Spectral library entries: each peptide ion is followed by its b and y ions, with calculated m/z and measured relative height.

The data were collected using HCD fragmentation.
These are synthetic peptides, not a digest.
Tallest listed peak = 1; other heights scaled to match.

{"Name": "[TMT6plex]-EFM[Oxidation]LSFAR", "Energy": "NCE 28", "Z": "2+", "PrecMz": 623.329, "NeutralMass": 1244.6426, "peak_list": [[175.119, 1.000, "y1"], [246.156, 0.100, "y2"], [359.213, 0.690, "b1"], [393.224, 0.160, "y3"], [480.257, 0.130, "y4"], [506.281, 0.230, "b2"], [593.341, 0.170, "y5"], [653.317, 0.260, "b3"], [766.401, 0.200, "b4"], [853.433, 0.280, "b5"], [887.444, 0.150, "y7"], [1000.501, 0.150, "b6"], [1071.538, 0.190, "b7"]]}

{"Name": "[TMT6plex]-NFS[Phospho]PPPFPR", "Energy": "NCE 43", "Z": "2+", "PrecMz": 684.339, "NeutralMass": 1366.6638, "peak_list": [[175.119, 0.420, "y1"], [272.172, 0.580, "y2"], [344.213, 1.000, "b1"], [419.240, 0.040, "y3"], [491.282, 0.320, "b2"], [516.293, 0.230, "y4"], [613.346, 0.410, "y5"], [710.398, 0.940, "y6"]]}

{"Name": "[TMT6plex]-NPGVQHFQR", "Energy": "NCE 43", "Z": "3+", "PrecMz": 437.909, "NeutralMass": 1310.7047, "peak_list": [[175.119, 0.200, "y1"], [294.156, 0.040, "y4++"], [303.178, 0.090, "y2"], [344.213, 1.000, "b1"], [441.266, 0.080, "b2"], [450.246, 0.250, "y3"], [498.287, 0.570, "b3"], [587.305, 0.140, "y4"], [597.356, 0.110, "b4"], [715.363, 0.050, "y5"], [725.414, 0.030, "b5"], [871.453, 0.010, "y7"]]}

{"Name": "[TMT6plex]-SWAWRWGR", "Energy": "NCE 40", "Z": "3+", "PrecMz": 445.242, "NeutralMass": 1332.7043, "peak_list": [[175.119, 0.860, "y1"], [232.140, 0.340, "y2"], [287.664, 0.040, "y4++"], [317.202, 0.610, "b1"], [380.704, 0.150, "y5++"], [416.222, 0.160, "y6++"], [418.220, 1.000, "y3"], [458.753, 0.230, "b5++"], [503.282, 0.920, "b2"], [509.262, 0.250, "y7++"], [574.321, 0.910, "y4"], [760.398, 0.110, "y5"], [831.437, 0.050, "y6"]]}

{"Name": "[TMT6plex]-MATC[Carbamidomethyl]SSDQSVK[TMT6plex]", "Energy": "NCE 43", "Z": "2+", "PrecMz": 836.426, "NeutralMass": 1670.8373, "peak_list": [[361.211, 0.920, "b1"], [376.276, 1.000, "y1"], [432.248, 0.680, "b2"], [475.344, 0.380, "y2"], [533.295, 0.330, "b3"], [562.376, 0.380, "y3"], [690.435, 0.400, "y4"], [693.326, 0.230, "b4"], [780.358, 0.160, "b5"], [805.462, 0.060, "y5"], [867.390, 0.110, "b6"], [892.494, 0.150, "y6"], [979.526, 0.140, "y7"], [982.417, 0.570, "b7"], [1110.476, 0.240, "b8"], [1139.556, 0.070, "y8"], [1197.508, 0.140, "b9"], [1240.604, 0.070, "y9"]]}

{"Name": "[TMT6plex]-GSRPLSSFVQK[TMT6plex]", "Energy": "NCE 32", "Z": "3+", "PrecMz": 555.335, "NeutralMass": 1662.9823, "peak_list": [[252.671, 0.069, "y2++"], [265.666, 0.287, "b3++"], [302.205, 0.080, "y3++"], [370.734, 0.069, "b5++"], [376.276, 0.586, "y1"], [414.250, 0.103, "b6++"], [457.766, 0.218, "b7++"], [504.334, 1.000, "y2"], [530.325, 0.103, "b3"], [531.301, 0.322, "b8++"], [567.840, 0.046, "y8++"], [580.835, 0.414, "b9++"], [603.403, 0.609, "y3"], [644.864, 0.264, "b10++"], [740.462, 0.034, "b5"], [750.471, 0.207, "y4"], [837.503, 0.195, "y5"], [924.535, 0.161, "y6"], [1061.594, 0.069, "b8"], [1134.672, 0.138, "y8"], [1160.662, 0.080, "b9"]]}

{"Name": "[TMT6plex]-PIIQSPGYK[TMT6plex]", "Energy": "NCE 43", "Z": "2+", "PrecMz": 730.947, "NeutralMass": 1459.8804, "peak_list": [[327.223, 0.100, "b1"], [376.276, 0.900, "y1"], [440.307, 1.000, "b2"], [539.339, 0.120, "y2"], [553.391, 0.450, "b3"], [596.361, 0.130, "y3"], [681.450, 0.340, "b4"], [693.413, 0.690, "y4"], [768.482, 0.100, "b5"], [780.445, 0.240, "y5"], [908.504, 0.040, "y6"], [1021.588, 0.030, "y7"]]}

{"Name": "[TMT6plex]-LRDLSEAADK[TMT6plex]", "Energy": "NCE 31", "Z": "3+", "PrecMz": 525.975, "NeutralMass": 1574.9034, "peak_list": [[246.155, 0.020, "y2++"], [250.181, 0.070, "b2++"], [281.674, 0.080, "y3++"], [307.695, 1.000, "b3++"], [317.192, 0.050, "y4++"], [343.254, 0.020, "b1"], [364.237, 0.070, "b4++"], [376.276, 0.370, "y1"], [407.753, 0.090, "b5++"], [472.274, 0.860, "b6++"], [491.303, 0.450, "y2"], [507.793, 0.400, "b7++"], [543.311, 0.270, "b8++"], [562.340, 0.370, "y3"], [600.825, 0.480, "b9++"], [614.382, 0.020, "b3"], [617.335, 0.020, "y9++"], [633.377, 0.270, "y4"], [762.419, 0.040, "y5"], [814.498, 0.010, "b5"], [849.452, 0.030, "y6"], [943.541, 0.030, "b6"], [962.536, 0.080, "y7"], [1014.578, 0.010, "b7"]]}

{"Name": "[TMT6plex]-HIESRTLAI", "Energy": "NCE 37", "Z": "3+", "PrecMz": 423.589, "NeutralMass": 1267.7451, "peak_list": [[132.102, 0.410, "y1"], [184.118, 0.140, "b1++"], [203.139, 0.090, "y2"], [305.182, 0.040, "b3++"], [348.698, 0.030, "b4++"], [367.229, 1.000, "b1"], [426.748, 0.320, "b5++"], [477.272, 0.410, "b6++"], [480.313, 0.110, "b2"], [533.814, 0.390, "b7++"], [569.333, 0.150, "b8++"], [609.356, 0.150, "b3"], [660.404, 0.190, "y6"], [696.388, 0.030, "b4"], [789.446, 0.220, "y7"], [902.531, 0.040, "y8"], [953.537, 0.050, "b6"]]}

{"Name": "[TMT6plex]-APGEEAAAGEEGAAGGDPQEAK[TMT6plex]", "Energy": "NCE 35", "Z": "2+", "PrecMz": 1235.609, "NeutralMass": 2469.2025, "peak_list": [[301.207, 0.340, "b1"], [376.276, 0.180, "y1"], [398.260, 0.020, "b2"], [447.313, 0.190, "y2"], [455.282, 0.020, "b3"], [576.355, 0.080, "y3"], [584.324, 0.080, "b4"], [704.414, 0.020, "y4"], [713.367, 0.100, "b5"], [784.404, 0.110, "b6"], [801.467, 1.000, "y5"], [855.441, 0.110, "b7"], [916.494, 0.030, "y6"], [926.478, 0.100, "b8"], [973.515, 0.030, "y7"], [983.500, 0.030, "b9"], [1030.537, 0.090, "y8"], [1085.509, 0.030, "y21++"], [1101.574, 0.070, "y9"], [1112.542, 0.060, "b10"], [1172.611, 0.020, "y10"], [1229.632, 0.060, "y11"], [1241.585, 0.040, "b11"], [1298.606, 0.020, "b12"], [1358.675, 0.040, "y12"], [1440.680, 0.030, "b14"], [1487.718, 0.010, "y13"], [1544.739, 0.030, "y14"], [1615.776, 0.020, "y15"], [1669.750, 0.080, "b17"]]}

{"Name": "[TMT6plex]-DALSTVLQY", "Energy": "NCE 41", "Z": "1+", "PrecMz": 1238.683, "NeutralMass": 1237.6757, "peak_list": [[345.197, 1.000, "b1"], [416.234, 0.970, "b2"], [529.318, 0.710, "b3"], [616.350, 0.770, "b4"], [717.398, 0.390, "b5"], [816.466, 0.080, "b6"], [929.551, 0.020, "b7"]]}

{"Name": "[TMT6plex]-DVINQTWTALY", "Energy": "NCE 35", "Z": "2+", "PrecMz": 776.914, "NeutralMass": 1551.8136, "peak_list": [[182.081, 0.120, "y1"], [295.165, 0.280, "y2"], [345.197, 0.110, "b1"], [444.266, 0.400, "b2"], [467.250, 0.120, "y4"], [557.350, 0.660, "b3"], [671.393, 0.460, "b4"], [799.451, 0.820, "b5"], [900.499, 1.000, "b6"], [1086.578, 0.160, "b7"], [1187.626, 0.130, "b8"]]}

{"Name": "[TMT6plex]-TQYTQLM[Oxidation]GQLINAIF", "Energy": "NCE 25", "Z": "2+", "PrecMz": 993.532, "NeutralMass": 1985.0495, "peak_list": [[279.170, 0.167, "y2"], [622.340, 0.333, "b3"], [723.387, 0.167, "b4"], [851.446, 0.833, "b5"], [964.530, 1.000, "b6"], [1111.566, 0.833, "b7"], [1168.587, 0.333, "b8"], [1296.646, 1.000, "b9"], [1409.730, 0.667, "b10"], [1522.814, 1.000, "b11"]]}

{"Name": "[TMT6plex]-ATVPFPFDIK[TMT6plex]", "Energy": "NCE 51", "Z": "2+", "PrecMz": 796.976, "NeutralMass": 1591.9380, "peak_list": [[301.207, 1.000, "b1"], [376.276, 0.270, "y1"], [402.255, 0.970, "b2"], [489.360, 0.260, "y2"], [501.323, 0.220, "b3"], [598.376, 0.020, "b4"], [604.387, 0.070, "y3"], [745.445, 0.020, "b5"], [751.455, 0.030, "y4"], [848.508, 0.050, "y5"]]}